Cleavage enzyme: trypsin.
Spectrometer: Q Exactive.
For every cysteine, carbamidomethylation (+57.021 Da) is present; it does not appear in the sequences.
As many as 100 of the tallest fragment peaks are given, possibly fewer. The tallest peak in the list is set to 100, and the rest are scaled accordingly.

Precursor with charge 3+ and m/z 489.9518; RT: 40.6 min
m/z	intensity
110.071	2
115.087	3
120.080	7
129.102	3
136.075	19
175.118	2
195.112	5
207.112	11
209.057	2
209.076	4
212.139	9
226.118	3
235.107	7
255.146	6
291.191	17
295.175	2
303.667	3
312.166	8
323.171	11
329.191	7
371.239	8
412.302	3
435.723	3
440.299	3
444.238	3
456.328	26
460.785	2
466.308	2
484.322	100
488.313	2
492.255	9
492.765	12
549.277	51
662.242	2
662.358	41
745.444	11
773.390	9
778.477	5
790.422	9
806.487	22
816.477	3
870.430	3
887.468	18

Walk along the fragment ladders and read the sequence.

The precursor ion (m/z 489.9518, charge 3+) has a neutral mass of 1466.834 Da.

In the y series, reading runs from the C-terminus and begins at water plus a proton (19.018):
y1 175.118: +156.100 = R
y3 329.191: +154.073 = a gap that fits G + P (order open)
y4 492.255: +163.064 = Y
y5 549.277: +57.022 = G
y6 662.358: +113.081 = L/I
y7 790.422: +128.064 = Q
y8 887.468: +97.046 = P
MH+ - last y ion: 580.37 = an unread stretch

In the b series, reading runs from the N-terminus and begins at a proton (1.007):
b? 371.239: +370.232 = an unread stretch
b? 484.322: +113.083 = L/I
b? 806.487: +322.165 = an unread stretch

Between the cleavages of b 484.322 and y 887.468, by the precursor mass: 97.06 = P

Putting the steps together: [370.232]LPPQLGY[154.073]R. This is not a full sequence. Any L could be I.

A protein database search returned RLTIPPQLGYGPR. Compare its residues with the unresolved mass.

370.232: RLT, 370.233 by calculation
154.073: GP, 154.074 by calculation
Whole peptide: calculated 1466.836 Da, measured 1466.834.

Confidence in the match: confident
Identified fragments: 136.075: Y immonium | 175.118: y1 | 195.112: int PP | 226.118: int PQ | 255.146: y2-NH3 | 291.191: b5^2+ | 312.166: y3-NH3 | 323.171: y6-NH3^2+ | 329.191: y3 | 371.239: b3 | 435.723: y8-NH3^2+ | 444.238: y8^2+ | 456.328: a4 | 466.308: b4-H2O | 484.322: b4 | 492.255: y4 | 492.765: y9^2+ | 549.277: y5 | 662.358: y6 | 773.390: y7-NH3 | 790.422: y7 | 806.487: b7 | 887.468: y8